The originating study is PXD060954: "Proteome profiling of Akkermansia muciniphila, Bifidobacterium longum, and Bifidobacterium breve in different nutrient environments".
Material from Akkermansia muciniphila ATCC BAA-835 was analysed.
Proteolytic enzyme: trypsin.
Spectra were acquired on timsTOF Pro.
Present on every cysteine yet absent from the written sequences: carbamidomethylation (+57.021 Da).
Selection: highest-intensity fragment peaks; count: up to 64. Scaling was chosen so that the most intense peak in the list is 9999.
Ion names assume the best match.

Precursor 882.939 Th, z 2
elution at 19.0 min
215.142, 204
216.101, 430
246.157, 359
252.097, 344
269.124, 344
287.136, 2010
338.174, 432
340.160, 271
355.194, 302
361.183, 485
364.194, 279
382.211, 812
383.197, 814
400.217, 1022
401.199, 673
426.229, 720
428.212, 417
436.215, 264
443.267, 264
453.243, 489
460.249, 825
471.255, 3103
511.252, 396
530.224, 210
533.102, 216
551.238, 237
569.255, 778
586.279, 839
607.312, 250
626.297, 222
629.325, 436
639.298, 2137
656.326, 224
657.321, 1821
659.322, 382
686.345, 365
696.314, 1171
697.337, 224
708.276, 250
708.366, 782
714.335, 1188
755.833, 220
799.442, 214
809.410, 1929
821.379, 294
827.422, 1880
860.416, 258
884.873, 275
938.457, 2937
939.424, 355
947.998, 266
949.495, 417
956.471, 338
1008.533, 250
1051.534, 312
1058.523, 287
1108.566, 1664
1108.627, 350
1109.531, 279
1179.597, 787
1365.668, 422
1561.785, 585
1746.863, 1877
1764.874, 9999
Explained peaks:
mz,ion
246.157,y2
269.124,b3-18
287.136,b3
361.183,y3
382.211,b4-18
383.197,b4-17
400.217,b4
401.199,internal-TLAD
453.243,b5-18
460.249,y4
471.255,b5
569.255,b6-17
586.279,b6
607.312,y5
629.325,a7
639.298,b7-18
657.321,b7
686.345,a8
708.366,y6
714.335,b8
809.410,y7
827.422,b9
938.457,y8
939.424,b10-17
956.471,b10
1051.534,y9
1108.566,y10
1179.597,y11
1365.668,y13
1561.785,y15-18
1764.874,prec
First choice: ANTLADAGIETTFVDAR
Est. probability: 99%
PTMs: none
Formula: C75H121N21O28
Intensity explained: 77%
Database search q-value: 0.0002
Protein: O-acetylhomoserine/O-acetylserine sulfhydrylase (Amuc_2013, B2UP52)
Protein positions: 120-136
Protein's organism: Akkermansia muciniphila
Stretches of unproven order: A1-T3, A16-R17